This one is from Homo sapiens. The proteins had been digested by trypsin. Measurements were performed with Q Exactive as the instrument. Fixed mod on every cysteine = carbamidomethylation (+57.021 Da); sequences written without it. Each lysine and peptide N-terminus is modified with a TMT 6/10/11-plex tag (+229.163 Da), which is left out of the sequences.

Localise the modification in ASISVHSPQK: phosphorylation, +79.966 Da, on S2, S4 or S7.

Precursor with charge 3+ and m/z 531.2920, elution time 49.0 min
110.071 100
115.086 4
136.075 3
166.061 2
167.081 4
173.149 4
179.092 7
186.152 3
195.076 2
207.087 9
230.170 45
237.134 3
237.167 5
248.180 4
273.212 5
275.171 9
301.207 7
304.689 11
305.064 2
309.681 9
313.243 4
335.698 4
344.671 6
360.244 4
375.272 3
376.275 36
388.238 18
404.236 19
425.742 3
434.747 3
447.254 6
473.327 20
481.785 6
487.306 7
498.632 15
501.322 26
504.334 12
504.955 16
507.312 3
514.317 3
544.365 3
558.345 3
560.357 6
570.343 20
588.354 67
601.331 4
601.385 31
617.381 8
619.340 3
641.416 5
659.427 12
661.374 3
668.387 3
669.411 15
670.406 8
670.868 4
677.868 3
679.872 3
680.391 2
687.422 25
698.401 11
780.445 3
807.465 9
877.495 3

Putting the modification on S7 matches b4+ at 588.354 and b5+ at 687.422; putting it on S4 does not. Checked against b3+ at 501.322, b4+ at 588.354 and b5+ at 687.422: S7 fits, no fit for S2. The location is S7: ASISVHS(ph)PQK.

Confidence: near certain
Fragment ions: 110.071: immonium H; 588.354: b4+; 230.170: tag ion; 376.275: y1+; 601.385: y3+; 501.322: b3+; 687.422: b5+; 473.327: a3+; 570.343: b4-H2O+; 404.236: y5-H3PO4++; 388.238: b2+; 669.411: b5-H2O+; 498.632: precursor-H3PO4+++; 504.334: y2+; 659.427: a5+; 807.465: y5-H3PO4+; 670.406: y4-H3PO4+; 301.207: b1+; 487.306: y2-NH3+; 447.254: b7-H3PO4++; 560.357: a4+; 273.212: a1+; 360.244: a2+; 237.134: internal VH; 305.064: internal HS(ph)